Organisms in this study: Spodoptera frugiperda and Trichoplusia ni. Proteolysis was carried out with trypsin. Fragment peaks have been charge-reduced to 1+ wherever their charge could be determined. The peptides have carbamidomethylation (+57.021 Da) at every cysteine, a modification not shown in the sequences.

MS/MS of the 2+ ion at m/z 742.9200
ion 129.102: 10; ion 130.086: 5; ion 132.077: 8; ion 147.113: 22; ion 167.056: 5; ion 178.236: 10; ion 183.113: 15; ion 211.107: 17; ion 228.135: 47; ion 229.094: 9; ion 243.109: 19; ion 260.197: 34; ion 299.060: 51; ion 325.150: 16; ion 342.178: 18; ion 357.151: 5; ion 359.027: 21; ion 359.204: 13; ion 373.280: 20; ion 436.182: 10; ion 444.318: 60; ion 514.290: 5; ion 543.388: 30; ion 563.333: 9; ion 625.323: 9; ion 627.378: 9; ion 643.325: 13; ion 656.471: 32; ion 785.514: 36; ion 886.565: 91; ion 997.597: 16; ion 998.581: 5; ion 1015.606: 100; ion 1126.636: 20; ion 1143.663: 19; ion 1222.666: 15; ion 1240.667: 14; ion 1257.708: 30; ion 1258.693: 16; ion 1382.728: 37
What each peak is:
147.113 → y_1
260.197 → y_2
373.280 → y_3
444.318 → y_4
543.388 → y_5
656.471 → y_6
785.514 → y_7
886.565 → y_8
1015.606 → y_9
1143.663 → y_10
1257.708 → y_11
228.135 → b_2
342.178 → b_3
129.102 → y_1-H2O
130.086 → y_1-NH3
997.597 → y_9-H2O
998.581 → y_9-NH3
1126.636 → y_10-NH3
563.333 → y_10-H2O^2
211.107 → b_2-NH3
325.150 → b_3-NH3
229.094 → internal NN
243.109 → internal NQ
357.151 → internal NNQ
Best hit: LNNQETELVALLK
Match confidence: almost certain, 99%
Monoisotopic mass: 1483.8246 Da | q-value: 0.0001 | Protein match: Zinc finger SWIM domain-containing protein 8-like (LOC113500792, A0A7E5WA18) | Taxon: Trichoplusia ni | Precursor neutral mass: 1483.825 Da | Residues whose order the peaks leave open: L1-N2